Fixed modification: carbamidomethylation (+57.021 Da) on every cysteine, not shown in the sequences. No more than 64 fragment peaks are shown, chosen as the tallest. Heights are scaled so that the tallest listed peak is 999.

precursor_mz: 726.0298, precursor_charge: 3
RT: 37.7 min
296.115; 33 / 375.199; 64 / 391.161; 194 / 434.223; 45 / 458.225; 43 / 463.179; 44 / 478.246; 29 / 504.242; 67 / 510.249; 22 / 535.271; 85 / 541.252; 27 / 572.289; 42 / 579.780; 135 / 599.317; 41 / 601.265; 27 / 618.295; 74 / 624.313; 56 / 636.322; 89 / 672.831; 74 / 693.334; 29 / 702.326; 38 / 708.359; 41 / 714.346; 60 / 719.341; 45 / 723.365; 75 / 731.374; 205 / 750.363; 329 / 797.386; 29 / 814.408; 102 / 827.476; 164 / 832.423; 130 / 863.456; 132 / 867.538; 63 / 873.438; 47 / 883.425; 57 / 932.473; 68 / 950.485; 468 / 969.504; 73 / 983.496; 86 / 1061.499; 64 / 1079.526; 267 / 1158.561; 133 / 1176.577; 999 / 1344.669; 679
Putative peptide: DQFINLTPAPESINTTSAEK, 0.99
Molecular formula: C94H150N24O35; Calculated monoisotopic mass: 2175.0695 Da; Share of listed intensity explained: 83%; Cleavages seen: 14 of 19; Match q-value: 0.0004; Organism: Arabidopsis thaliana
Assigned peaks: 434.223 = y(4), 535.271 = y(5), 636.322 = y(6), 750.363 = y(7), 863.456 = y(8), 950.485 = y(9), 1079.526 = y(10), 1176.577 = y(11), 624.313 = y(12)(2+), 1344.669 = y(13), 672.831 = y(13)(2+), 723.365 = y(14)(2+), 391.161 = b(3), 504.242 = b(4), 618.295 = b(5), 731.374 = b(6), 832.423 = b(7), 932.473 = y(9)-H2O, 1061.499 = y(10)-H2O, 1158.561 = y(11)-H2O, 579.780 = y(11)-H2O(2+), 601.265 = b(5)-NH3, 714.346 = b(6)-NH3, 814.408 = b(7)-H2O, 983.496 = b(9)-NH3

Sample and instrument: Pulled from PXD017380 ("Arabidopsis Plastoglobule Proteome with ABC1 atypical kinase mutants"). Biological source: Arabidopsis thaliana. Sample conditions: strain: Col-0; time: 2.5 weeks growth; medium: soil, 16 hour photoperiod. Proteolysis was carried out with trypsin. Instrument | Q Exactive.